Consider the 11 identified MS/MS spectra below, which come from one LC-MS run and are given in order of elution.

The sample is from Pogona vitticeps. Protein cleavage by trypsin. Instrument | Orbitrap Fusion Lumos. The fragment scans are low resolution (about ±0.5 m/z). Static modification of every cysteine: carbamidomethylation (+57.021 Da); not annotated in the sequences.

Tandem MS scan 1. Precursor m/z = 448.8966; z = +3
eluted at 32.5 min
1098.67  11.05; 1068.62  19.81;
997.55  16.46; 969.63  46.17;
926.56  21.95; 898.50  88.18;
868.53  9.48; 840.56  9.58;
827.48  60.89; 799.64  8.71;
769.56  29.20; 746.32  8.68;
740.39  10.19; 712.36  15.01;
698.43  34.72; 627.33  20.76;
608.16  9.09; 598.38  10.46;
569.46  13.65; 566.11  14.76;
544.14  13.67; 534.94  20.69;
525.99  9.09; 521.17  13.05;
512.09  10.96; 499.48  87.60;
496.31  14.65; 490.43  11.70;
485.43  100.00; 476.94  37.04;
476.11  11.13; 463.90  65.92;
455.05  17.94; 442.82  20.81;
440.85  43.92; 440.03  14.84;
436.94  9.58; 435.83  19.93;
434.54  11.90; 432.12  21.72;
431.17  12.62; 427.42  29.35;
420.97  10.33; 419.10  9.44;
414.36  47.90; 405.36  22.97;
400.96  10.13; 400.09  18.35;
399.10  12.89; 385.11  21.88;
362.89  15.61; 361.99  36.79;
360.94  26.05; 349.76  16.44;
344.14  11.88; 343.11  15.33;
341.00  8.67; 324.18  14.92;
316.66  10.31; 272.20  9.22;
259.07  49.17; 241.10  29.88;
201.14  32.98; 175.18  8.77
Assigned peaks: y4 = 419.10, b4 = 427.42, b6 +AE = 627.33, b7 +A = 698.43, b7^2 = 349.76, b8 +E = 827.48, b8^2 = 414.36, b9 +V = 926.56, b9^2 = 463.90, b10 +A = 997.55, b10^2 = 499.48, b11 +A = 1068.62, b11^2 = 534.94, b8-18^2 = 405.36, b10-18^2 = 490.43, b11-18^2 = 525.99
Best match: ARKAAEAEVAAEE
Estimated confidence: secure
Modified residues: none
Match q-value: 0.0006

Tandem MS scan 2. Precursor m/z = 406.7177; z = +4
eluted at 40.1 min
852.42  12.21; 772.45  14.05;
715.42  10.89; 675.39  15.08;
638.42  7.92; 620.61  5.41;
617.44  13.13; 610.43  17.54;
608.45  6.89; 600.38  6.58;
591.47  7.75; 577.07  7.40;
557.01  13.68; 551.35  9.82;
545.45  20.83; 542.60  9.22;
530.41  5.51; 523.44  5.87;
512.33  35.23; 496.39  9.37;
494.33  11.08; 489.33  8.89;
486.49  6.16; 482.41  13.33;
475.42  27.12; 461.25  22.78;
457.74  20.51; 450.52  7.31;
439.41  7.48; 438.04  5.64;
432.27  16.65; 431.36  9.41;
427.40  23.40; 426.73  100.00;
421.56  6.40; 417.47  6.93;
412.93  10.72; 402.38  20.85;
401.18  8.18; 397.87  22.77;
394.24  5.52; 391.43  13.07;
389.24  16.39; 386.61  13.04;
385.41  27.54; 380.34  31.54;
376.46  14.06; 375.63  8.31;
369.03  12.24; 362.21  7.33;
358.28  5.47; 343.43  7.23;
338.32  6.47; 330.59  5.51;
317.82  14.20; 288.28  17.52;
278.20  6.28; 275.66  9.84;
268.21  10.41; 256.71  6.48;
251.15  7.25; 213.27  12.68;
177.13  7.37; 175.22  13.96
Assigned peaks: y1 +R = 175.22, y2 +L = 288.28, y3^2 +H = 213.27, y4 +S = 512.33, y4^2 = 256.71, y5 +Y = 675.39, y5^2 = 338.32, y6 +P = 772.45, b5^2 = 317.82, b6^2 +F = 391.43, b7 +A = 852.42, b7^2 = 426.73, b8^2 +P = 475.42, b9^2 +Y = 557.01, b10^2 +S = 600.38, y4-18 = 494.33, b10-18^2 = 591.47, a3 = 394.24, precursor-18^4 = 402.38
Best match: HKRPDFAPYSHLR
Estimated confidence: secure
Modified residues: none
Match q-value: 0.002

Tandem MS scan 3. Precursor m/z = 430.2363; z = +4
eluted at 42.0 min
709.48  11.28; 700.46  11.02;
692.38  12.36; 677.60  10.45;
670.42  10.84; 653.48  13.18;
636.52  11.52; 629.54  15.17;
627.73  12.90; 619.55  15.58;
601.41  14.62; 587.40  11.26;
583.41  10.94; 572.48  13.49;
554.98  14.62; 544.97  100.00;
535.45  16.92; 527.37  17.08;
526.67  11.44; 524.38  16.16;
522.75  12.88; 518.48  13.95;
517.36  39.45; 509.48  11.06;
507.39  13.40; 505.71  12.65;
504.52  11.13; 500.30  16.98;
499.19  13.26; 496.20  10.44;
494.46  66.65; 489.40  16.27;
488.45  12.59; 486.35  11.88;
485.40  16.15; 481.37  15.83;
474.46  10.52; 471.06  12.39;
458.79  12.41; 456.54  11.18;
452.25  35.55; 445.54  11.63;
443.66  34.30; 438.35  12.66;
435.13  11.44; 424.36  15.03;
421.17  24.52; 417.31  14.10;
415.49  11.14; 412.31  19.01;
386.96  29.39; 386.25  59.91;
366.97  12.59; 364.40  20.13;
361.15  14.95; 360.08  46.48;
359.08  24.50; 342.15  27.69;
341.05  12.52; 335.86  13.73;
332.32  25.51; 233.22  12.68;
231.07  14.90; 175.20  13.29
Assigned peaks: y1 +R = 175.20, y5 = 670.42, y6^2 +T = 386.25, y7^2 +D = 443.66, y8^2 +T = 494.46, y9^2 +T = 544.97, y10^2 +I = 601.41, b5 = 517.36, b9^2 = 474.46, b5 M+1 = 518.48
Best match: GKPYAITTDTPELRR
Estimated confidence: secure
Modified residues: none
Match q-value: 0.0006

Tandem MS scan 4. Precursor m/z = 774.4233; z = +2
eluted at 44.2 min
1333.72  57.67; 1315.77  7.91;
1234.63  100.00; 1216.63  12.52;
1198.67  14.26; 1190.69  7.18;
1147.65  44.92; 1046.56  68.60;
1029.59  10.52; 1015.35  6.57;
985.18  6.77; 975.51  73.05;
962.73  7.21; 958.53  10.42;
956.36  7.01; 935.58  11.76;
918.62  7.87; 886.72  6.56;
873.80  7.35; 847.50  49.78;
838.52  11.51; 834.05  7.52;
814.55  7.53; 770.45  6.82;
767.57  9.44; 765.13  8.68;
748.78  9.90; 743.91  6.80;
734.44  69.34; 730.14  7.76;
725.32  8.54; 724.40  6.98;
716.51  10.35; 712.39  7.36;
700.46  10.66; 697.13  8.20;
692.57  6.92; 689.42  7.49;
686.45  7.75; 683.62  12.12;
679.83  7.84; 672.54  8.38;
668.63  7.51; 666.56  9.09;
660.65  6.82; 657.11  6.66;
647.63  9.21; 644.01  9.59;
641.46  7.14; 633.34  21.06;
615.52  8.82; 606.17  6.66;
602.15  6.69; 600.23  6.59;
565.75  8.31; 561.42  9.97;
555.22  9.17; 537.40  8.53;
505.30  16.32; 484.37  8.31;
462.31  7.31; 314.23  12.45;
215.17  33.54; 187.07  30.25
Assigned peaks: y4 = 505.30, y5 +Q = 633.34, y6 +T = 734.44, y7 +I = 847.50, y8 +Q = 975.51, y9 +A = 1046.56, y10 +T = 1147.65, y11 +S = 1234.63, y12 +V = 1333.72, b2 +TI = 215.17, b3 +V = 314.23, b8 = 814.55, y8-17 = 958.53, y9-17 = 1029.59, y11-18 = 1216.63, y12-18 = 1315.77, b5-18 = 484.37, b6-18 = 555.22, a2 = 187.07
Best match: TIVSTAQITQTTQR
Estimated confidence: secure
Modified residues: none
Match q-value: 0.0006

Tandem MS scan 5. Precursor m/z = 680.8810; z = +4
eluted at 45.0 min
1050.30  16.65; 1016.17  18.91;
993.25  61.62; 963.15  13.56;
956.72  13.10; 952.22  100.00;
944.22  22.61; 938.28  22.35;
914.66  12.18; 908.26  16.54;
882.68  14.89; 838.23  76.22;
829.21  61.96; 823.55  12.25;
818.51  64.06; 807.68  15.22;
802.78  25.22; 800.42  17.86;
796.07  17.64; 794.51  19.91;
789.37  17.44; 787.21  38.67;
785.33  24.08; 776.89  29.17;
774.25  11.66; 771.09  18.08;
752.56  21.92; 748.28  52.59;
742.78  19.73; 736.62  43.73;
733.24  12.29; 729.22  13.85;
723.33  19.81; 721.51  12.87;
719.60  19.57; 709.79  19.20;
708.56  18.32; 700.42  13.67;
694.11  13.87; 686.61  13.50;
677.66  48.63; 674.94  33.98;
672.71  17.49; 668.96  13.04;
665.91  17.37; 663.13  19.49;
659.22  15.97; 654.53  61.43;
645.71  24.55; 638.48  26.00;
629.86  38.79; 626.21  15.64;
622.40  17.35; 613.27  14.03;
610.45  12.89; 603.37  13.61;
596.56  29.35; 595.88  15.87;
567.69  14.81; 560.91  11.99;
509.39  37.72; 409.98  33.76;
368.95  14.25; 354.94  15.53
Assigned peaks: y4 = 509.39, y5 +I = 622.40, y6 +V = 721.51, y7 +P = 818.51, y7^2 = 409.98, y18^2 = 993.25, b7 = 736.62, b7^2 = 368.95, b15^2 = 794.51, b16^2 +S = 838.23, b18^2 +PM = 952.22, b20^2 +PV = 1050.30, b16-18^2 = 829.21
Best match: SKRPAPVPTATPRIDSPMPVIPHQK
Estimated confidence: probable
Modified residues: none
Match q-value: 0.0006

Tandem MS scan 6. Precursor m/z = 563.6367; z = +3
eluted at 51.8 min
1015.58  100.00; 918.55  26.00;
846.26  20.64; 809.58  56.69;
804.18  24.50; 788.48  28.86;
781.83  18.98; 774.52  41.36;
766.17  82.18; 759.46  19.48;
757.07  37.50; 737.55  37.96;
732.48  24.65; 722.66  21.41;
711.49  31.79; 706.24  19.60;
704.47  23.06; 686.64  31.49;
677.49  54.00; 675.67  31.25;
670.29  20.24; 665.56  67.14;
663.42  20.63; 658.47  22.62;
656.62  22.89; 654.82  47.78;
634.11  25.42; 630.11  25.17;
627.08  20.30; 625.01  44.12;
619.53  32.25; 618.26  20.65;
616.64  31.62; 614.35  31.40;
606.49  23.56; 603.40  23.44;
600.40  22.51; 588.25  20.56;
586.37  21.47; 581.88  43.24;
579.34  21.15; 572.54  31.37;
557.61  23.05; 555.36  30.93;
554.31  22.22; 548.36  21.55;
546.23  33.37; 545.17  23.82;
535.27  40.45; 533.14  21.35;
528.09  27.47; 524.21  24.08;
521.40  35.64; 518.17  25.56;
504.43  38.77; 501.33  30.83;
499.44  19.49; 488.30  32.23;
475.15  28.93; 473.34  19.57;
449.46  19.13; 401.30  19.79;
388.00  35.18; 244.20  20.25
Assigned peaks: y3 +ILR = 401.30, y5 +LY = 677.49, y6 +P = 774.52, y6^2 = 388.00, y8 +GS = 918.55, y9 +P = 1015.58, y10^2 +K = 572.54, y11^2 +D = 630.11, y13^2 +TN = 737.55, y14^2 +G = 766.17, y15^2 +S = 809.58, b6 = 546.23, b10-18^2 = 449.46, b12-18^2 = 554.31
Best match: ASGTNDKPGSPLYILR
Estimated confidence: secure
Modified residues: none
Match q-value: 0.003

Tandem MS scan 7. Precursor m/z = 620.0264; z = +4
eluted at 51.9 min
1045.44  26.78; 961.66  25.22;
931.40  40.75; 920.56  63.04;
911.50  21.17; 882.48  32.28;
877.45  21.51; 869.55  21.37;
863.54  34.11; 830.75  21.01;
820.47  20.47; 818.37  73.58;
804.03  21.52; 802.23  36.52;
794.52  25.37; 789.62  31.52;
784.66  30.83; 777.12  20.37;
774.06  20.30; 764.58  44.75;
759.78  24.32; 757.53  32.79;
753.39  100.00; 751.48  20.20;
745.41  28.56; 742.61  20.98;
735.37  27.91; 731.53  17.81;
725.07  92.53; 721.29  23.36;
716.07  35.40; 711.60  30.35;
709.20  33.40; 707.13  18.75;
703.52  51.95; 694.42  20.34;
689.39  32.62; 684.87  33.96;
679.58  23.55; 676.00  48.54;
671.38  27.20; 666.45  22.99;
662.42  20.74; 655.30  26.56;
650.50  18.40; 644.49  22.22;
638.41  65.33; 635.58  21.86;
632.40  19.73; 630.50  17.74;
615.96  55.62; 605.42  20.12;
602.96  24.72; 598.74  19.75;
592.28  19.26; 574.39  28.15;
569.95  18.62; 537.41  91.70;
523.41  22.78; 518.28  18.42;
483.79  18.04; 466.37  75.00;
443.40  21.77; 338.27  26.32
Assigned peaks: y2 +YR = 338.27, y3 +Q = 466.37, y4 +A = 537.41, y5 +T = 638.41, y6 +D = 753.39, y7 +E = 882.48, y12^2 = 774.06, y13^2 +I = 830.75, b6 = 689.39, b7 +E = 818.37, b8 +I = 931.40, b9^2 +N = 523.41, b12^2 +KCD = 725.07, b15^2 +FED = 920.56, y6-18 = 735.37, b15-18^2 = 911.50, b6-18 or b17^3 = 671.38, precursor-18^4 = 615.96
Best match: YGMHSLEINKCDFEDTAQYR
Estimated confidence: secure
Modified residues: only the fixed ones
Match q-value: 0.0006

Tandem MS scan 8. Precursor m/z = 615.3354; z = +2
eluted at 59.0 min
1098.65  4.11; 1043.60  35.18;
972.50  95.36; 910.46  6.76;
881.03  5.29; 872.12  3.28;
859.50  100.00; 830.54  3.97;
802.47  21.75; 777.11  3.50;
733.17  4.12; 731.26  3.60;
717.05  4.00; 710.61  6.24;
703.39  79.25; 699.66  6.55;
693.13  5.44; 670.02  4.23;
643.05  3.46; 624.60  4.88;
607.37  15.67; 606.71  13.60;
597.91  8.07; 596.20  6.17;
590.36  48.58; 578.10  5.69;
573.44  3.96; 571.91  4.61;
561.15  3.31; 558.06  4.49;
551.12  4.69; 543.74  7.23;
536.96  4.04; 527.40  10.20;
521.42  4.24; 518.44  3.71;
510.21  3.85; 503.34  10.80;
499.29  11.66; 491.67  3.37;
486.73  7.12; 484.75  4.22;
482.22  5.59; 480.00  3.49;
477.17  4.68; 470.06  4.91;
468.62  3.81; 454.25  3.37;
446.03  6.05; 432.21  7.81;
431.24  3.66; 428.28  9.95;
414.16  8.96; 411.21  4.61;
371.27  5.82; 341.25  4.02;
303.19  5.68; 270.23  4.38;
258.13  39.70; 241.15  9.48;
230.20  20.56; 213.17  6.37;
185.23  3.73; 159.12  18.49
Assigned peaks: y3 +AGR = 303.19, y4 +E = 432.21, y5 +A = 503.34, y6 +S = 590.36, y7 +I = 703.39, y8 +V = 802.47, y9 +G = 859.50, y10 +L = 972.50, y11 +A = 1043.60, b2 +WA = 258.13, b3 +L = 371.27, b4 +G = 428.28, b5 +V = 527.40, y4-18 = 414.16, b2-17 = 241.15, a2 = 230.20, a5 = 499.29
Best match: WALGVISAEAGR
Estimated confidence: secure
Modified residues: none
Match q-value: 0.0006

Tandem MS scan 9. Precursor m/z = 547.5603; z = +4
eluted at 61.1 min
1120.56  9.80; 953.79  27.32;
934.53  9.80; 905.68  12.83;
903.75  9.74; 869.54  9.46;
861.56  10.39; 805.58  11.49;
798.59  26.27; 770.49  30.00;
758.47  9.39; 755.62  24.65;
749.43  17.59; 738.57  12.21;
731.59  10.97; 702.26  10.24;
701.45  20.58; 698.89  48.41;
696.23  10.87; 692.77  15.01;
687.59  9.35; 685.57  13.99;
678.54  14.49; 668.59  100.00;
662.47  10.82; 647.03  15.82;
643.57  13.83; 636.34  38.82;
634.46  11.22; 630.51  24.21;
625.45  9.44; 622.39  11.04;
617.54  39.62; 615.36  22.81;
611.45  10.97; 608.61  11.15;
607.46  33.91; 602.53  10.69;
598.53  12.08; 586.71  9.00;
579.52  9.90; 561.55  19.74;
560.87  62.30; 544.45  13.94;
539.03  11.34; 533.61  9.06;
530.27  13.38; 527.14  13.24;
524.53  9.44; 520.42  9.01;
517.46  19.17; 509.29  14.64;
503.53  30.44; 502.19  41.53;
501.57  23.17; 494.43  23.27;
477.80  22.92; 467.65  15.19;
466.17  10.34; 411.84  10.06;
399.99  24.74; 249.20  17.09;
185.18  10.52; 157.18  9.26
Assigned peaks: y5 = 634.46, y6 +D = 749.43, y8 +GK = 934.53, y9^2 +A = 503.53, y10 +D = 1120.56, y10^2 = 560.87, y11^2 +I = 617.54, y12^2 +Y = 698.89, y13^2 +L = 755.62, y15^2 +LV = 861.56, y17^2 +PS = 953.79, y17^3 = 636.34, y18^3 +P = 668.59, b2 +IA = 185.18, b5 +PPS = 466.17, b6 +L = 579.52, b7 +V = 678.54, b13-18^2 = 647.03, a2 or y1-18 = 157.18
Best match: IAPPSLVLYIDAGKDTMVKR
Estimated confidence: secure
Modified residues: none
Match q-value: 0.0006

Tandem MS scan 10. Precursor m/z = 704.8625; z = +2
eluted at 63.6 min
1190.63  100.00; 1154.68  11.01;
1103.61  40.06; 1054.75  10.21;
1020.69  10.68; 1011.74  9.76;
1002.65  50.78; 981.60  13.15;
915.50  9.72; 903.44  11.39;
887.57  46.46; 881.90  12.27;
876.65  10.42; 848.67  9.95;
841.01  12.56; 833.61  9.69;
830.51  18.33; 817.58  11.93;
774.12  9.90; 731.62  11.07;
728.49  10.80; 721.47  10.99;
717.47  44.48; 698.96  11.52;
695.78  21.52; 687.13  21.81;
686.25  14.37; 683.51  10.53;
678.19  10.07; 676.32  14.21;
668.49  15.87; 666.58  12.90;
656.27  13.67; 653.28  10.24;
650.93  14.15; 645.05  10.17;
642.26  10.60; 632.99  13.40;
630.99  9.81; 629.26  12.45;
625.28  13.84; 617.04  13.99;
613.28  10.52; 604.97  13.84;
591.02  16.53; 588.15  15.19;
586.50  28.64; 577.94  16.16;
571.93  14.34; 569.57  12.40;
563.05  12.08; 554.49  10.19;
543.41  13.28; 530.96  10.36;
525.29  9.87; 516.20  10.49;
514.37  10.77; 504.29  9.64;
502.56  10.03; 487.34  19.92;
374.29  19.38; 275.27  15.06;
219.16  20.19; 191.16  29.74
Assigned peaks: y3 +GAK = 275.27, y4 +V = 374.29, y5 +L = 487.34, y6 +V = 586.50, y7 +M = 717.47, y8 +L = 830.51, y9 +G = 887.57, y10 +D = 1002.65, y11 +T = 1103.61, y12 +S = 1190.63, b2 +SM = 219.16, b5-18 = 504.29, a2 = 191.16, precursor-18^2 = 695.78
Best match: SMSTDGLMVLVGAK
Estimated confidence: secure
Modified residues: none
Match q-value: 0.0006

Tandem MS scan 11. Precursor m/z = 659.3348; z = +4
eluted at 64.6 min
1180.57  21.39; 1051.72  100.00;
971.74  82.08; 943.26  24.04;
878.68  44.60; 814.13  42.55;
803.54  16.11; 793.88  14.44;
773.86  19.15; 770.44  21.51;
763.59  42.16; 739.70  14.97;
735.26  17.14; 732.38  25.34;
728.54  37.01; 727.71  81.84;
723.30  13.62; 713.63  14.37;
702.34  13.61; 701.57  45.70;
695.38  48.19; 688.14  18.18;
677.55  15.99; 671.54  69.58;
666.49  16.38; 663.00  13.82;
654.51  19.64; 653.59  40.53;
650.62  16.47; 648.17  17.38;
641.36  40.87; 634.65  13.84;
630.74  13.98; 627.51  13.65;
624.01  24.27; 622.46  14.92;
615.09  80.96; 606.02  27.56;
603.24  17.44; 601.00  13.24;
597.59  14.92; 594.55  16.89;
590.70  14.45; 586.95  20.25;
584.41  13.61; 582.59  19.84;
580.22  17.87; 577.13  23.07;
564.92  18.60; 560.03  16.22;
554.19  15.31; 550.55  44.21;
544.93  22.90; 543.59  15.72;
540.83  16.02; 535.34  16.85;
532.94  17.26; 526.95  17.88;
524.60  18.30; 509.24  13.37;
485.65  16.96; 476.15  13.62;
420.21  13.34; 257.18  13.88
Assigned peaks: y6 = 713.63, y7 +G = 770.44, y10^2 +SLE = 550.55, y11^2 +E = 615.09, y12^2 +I = 671.54, y13^2 +L = 727.71, y14^2 +A = 763.59, y15^2 +T = 814.13, y16^2 +E = 878.68, y17^2 +E = 943.26, y18^2 +G = 971.74, y18^3 = 648.17, y19^2 +C = 1051.72, y19^3 = 701.57, b4 = 257.18, b5 +Y = 420.21, b12 = 1180.57, b12^2 = 590.70, b8-18 = 732.38
Best match: GAGAYICGEETALIESLEGKQGKPR
Estimated confidence: secure
Modified residues: only the fixed ones
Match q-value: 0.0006